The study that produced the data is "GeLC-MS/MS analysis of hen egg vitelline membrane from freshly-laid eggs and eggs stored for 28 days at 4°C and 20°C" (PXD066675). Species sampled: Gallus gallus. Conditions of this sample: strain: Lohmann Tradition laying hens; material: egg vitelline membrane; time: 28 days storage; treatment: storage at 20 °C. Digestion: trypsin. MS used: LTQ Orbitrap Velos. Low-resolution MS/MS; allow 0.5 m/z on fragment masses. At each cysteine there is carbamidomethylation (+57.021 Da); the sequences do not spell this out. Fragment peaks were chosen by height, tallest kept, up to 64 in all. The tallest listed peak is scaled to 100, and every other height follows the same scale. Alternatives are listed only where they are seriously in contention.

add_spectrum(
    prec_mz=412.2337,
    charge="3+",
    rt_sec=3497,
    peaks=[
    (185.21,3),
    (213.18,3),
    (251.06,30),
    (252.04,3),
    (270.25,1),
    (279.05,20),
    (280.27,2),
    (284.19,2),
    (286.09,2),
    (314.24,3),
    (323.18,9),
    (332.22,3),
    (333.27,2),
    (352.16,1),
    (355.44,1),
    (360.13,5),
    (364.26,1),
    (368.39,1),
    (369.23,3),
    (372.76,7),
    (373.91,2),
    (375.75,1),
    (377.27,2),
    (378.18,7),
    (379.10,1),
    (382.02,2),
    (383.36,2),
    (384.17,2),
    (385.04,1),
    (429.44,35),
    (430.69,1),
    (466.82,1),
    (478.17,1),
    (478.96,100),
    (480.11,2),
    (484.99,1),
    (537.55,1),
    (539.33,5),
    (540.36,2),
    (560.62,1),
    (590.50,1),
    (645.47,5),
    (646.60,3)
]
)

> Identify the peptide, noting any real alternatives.
DYVLVPCKLK [very strong]

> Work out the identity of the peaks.
mz,ion
251.06,a2
279.05,b2
323.18,y5²⁺
360.13,b3-H2O
372.76,y6²⁺
378.18,b3
379.10,b3 iso1
429.44,y7²⁺
478.96,y8²⁺
645.47,y5